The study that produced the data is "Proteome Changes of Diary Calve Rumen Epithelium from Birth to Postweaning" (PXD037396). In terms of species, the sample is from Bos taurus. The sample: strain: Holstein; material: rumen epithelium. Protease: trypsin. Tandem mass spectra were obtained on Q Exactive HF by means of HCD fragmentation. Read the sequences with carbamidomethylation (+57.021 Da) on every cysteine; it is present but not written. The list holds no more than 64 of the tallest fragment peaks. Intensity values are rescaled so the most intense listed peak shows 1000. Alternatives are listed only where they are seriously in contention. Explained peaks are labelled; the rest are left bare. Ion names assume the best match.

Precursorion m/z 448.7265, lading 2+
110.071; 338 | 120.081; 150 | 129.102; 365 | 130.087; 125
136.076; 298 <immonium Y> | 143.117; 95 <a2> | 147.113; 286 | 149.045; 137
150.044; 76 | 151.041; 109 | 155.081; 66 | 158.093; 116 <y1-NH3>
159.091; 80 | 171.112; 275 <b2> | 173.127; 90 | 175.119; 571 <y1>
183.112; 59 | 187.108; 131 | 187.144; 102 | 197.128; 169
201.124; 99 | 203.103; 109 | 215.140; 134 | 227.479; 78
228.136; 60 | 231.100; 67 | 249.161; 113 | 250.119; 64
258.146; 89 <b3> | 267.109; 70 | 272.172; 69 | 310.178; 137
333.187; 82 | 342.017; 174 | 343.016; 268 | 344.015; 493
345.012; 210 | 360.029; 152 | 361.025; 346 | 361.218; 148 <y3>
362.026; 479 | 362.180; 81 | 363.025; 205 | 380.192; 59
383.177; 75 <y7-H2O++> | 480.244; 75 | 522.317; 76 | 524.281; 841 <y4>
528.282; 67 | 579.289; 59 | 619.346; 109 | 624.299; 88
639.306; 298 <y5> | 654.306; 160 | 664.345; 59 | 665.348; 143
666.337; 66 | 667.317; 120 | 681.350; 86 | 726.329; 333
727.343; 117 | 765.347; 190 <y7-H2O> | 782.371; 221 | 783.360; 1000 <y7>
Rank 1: IGSN(deam)YSVR 99%
Modified residues: deamidation on N4
Calculated monoisotopic mass: 895.4399 Da
Precursor mass error: -1.7 ppm
Bond coverage: 6 of 7
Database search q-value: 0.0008
Measured neutral mass: 895.438 Da
Residues the ladder does not order: S6-V7